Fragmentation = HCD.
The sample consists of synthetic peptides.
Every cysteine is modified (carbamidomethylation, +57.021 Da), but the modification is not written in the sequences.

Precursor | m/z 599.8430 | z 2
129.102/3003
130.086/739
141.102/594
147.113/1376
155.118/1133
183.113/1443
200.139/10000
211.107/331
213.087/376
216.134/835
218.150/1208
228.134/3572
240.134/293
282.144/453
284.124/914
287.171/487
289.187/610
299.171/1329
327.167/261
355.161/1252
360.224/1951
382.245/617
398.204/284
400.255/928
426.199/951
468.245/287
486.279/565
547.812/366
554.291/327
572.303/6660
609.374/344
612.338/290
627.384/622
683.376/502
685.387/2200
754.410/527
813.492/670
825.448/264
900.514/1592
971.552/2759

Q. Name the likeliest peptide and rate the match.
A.
  NIASKLPDAAAK (high, 99%)

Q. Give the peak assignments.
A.
y(1): 147.113
y(2): 218.150
y(3): 289.187
y(4): 360.224
y(6): 572.303
y(7): 685.387
y(9): 900.514
y(10): 971.552
y(10)++: 486.279
b(2): 228.134
b(3): 299.171
b(6): 627.384
y(1)-H2O: 129.102
y(1)-NH3: 130.086
y(6)-H2O: 554.291
b(2)-NH3: 211.107
b(3)-NH3: 282.144
b(6)-H2O: 609.374
a(2): 200.139
internal PD: 213.087
internal SK: 216.134
internal PDA: 284.124
internal ASK: 287.171
internal PDAA: 355.161
internal IASK: 400.255
internal PDAAA: 426.199

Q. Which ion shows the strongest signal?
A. The ion a(2) gives the peak at m/z 200.139; it corresponds to the first 2 residues (NI), charge 1+, minus CO.